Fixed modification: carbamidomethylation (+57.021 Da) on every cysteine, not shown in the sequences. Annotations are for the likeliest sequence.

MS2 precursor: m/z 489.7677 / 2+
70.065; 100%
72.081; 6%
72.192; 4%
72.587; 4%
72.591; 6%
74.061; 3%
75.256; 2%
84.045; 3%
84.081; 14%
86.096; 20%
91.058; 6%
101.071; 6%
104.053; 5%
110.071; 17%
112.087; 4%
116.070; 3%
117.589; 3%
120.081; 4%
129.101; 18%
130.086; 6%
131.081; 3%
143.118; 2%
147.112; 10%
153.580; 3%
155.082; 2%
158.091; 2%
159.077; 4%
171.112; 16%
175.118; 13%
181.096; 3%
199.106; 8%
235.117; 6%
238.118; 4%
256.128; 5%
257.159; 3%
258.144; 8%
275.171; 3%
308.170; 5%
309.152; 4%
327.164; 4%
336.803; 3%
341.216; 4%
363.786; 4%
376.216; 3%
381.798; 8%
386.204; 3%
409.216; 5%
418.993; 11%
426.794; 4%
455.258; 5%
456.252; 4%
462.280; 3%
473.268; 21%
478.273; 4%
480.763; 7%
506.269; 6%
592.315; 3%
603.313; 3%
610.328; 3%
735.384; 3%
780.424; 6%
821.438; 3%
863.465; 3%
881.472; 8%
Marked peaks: {"147.112": "y_1 +K", "275.171": "y_2 +Q", "376.216": "y_3 +T", "473.268": "y_4 +P", "610.328": "y_5 +H", "780.424": "y_7 +GL", "881.472": "y_8 +T", "199.106": "b_2 +PT", "256.128": "b_3 +G", "506.269": "b_5 +LH", "603.313": "b_6 +P", "129.101": "y_1-H2O", "130.086": "y_1-NH3", "257.159": "y_2-H2O", "258.144": "y_2-NH3", "455.258": "y_4-H2O", "592.315": "y_5-H2O", "863.465": "y_8-H2O", "181.096": "b_2-H2O", "238.118": "b_3-H2O", "171.112": "a_2", "478.273": "a_5", "480.763": "precursor-H2O^2+", "131.081": "internal TG-CO", "159.077": "internal TG", "235.117": "internal HP", "308.170": "internal GLH", "309.152": "internal PTQ-H2O", "327.164": "internal PTQ", "409.216": "internal TGLH", "70.065": "imm P", "74.061": "imm T", "84.045": "imm Q-NH3", "84.081": "imm K-NH3", "86.096": "imm L/I", "101.071": "imm Q", "110.071": "imm H"}
Best hit: PTGLHPTQK
Match confidence: 0.99
Modifications: none | Calculated monoisotopic mass: 977.5294 Da | Mass error: -8.8 ppm | Cleavages seen: 8 of 8 | Taxon: Nitrospira moscoviensis | Observed mass: 977.521 Da | Cleavage: one end was not made by the enzyme

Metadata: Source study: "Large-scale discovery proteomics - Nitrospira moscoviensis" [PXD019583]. The biological source of the sample is Nitrospira moscoviensis. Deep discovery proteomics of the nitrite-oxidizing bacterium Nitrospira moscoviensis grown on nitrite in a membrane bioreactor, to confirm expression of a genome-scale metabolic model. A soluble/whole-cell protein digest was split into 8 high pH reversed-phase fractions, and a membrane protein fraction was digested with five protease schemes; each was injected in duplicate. Conditions of this sample: run type: fraction series; strain: M-1; genome: NZ_CP011801.1; material: cells; medium: NOB mineral salts medium with nitrite; setting: membrane bioreactor, steady state; extract: soluble protein fraction, high pH reversed-phase fractionated; fraction: high pH fraction 4. Cleaved with trypsin. Data were collected on Q Exactive.